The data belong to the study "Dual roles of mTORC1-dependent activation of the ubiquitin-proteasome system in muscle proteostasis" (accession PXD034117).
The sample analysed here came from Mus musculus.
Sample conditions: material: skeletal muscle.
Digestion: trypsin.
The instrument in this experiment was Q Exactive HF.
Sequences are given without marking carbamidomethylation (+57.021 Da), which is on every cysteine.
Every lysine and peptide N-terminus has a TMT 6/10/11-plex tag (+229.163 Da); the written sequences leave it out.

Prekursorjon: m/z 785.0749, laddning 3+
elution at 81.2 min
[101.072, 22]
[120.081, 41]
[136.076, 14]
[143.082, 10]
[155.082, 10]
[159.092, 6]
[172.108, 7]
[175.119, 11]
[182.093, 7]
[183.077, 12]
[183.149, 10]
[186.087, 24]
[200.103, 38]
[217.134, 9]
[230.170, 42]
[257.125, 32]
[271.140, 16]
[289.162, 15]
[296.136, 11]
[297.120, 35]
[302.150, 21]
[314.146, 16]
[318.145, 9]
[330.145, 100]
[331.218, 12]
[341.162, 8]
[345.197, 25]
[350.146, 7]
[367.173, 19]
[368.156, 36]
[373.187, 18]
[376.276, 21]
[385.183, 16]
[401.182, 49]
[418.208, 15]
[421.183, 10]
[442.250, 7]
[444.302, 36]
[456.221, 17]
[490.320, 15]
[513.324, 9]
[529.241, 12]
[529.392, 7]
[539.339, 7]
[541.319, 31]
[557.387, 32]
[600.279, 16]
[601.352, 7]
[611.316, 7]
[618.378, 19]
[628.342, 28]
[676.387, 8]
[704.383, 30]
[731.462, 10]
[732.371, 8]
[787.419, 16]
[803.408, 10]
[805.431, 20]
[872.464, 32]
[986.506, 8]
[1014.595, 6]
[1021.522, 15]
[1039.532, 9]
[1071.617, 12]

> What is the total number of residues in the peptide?
It contains 18 residues.

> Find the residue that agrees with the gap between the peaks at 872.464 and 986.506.
The spacing of 114.042 matches asparagine (N), whose residue mass is 114.043.

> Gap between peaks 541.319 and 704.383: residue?
That is a gap of 163.064, so it matches tyrosine (Y) (residue mass 163.063).

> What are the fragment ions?
y1 (175.12), y2 (289.16), y3 (418.21), y5 (628.34), y7 (872.46), y8 (986.51), b1 (345.20), b2 (442.25), b3 (541.32), b4 (704.38), b5 (805.43), b7 (1039.53), y3-NH3 (401.18), y5-NH3 (611.32), b5-H2O (787.42), b7-H2O (1021.52), a3 (513.32), a4 (676.39), Q immonium (101.07), F immonium (120.08), Y immonium (136.08), cleaved tag (230.17)

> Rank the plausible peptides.
- DPVYTFSISQNPFPIENR	0.99